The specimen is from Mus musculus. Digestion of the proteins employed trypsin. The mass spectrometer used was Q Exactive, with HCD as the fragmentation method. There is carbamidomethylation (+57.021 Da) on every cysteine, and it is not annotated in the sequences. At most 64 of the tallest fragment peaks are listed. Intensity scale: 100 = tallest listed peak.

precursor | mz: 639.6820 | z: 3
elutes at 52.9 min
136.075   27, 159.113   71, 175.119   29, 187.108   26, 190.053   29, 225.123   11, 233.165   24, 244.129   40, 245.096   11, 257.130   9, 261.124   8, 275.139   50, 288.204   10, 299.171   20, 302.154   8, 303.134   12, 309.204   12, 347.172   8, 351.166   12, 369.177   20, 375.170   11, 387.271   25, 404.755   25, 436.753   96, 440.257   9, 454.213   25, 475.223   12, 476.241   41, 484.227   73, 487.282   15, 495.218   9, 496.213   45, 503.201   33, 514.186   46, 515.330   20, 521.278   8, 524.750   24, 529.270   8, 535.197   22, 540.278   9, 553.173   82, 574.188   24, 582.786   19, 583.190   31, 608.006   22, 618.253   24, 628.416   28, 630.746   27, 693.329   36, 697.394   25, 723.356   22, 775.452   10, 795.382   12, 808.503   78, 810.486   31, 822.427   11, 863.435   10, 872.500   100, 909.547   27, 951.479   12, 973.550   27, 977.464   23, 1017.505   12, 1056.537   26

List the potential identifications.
{"SVGMIAGGTGITPM(ox)LQVIR": 0.99}

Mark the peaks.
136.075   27 [none], 159.113   71 [a2], 175.119   29 [y1], 187.108   26 [b2], 190.053   29 [none], 225.123   11 [none], 233.165   24 [none], 244.129   40 [b3], 245.096   11 [none], 257.130   9 [none], 261.124   8 [none], 275.139   50 [none], 288.204   10 [y2], 299.171   20 [int. IAGG], 302.154   8 [int. GMI], 303.134   12 [none], 309.204   12 [none], 347.172   8 [none], 351.166   12 [none], 369.177   20 [none], 375.170   11 [b4], 387.271   25 [y3], 404.755   25 [y7-CH4SO 2+], 436.753   96 [y7 2+], 440.257   9 [none], 454.213   25 [none], 475.223   12 [none], 476.241   41 [none], 484.227   73 [none], 487.282   15 [y8 2+], 495.218   9 [none], 496.213   45 [none], 503.201   33 [none], 514.186   46 [none], 515.330   20 [y4], 521.278   8 [none], 524.750   24 [none], 529.270   8 [none], 535.197   22 [none], 540.278   9 [none], 553.173   82 [none], 574.188   24 [none], 582.786   19 [none], 583.190   31 [none], 608.006   22 [none], 618.253   24 [none], 628.416   28 [y5], 630.746   27 [none], 693.329   36 [none], 697.394   25 [none], 723.356   22 [none], 775.452   10 [y6], 795.382   12 [none], 808.503   78 [y7-CH4SO], 810.486   31 [none], 822.427   11 [none], 863.435   10 [none], 872.500   100 [y7], 909.547   27 [y8-CH4SO], 951.479   12 [none], 973.550   27 [y8], 977.464   23 [none], 1017.505   12 [none], 1056.537   26 [none]

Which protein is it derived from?
NADH-cytochrome b5 reductase 3 (Cyb5r3, Q9DCN2), residues 174 to 192.

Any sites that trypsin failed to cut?
No missed sites.

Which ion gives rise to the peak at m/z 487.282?
The ion at m/z 487.282 is y8 2+, corresponding to the last 8 residues (TPMLQVIR), charge 2+.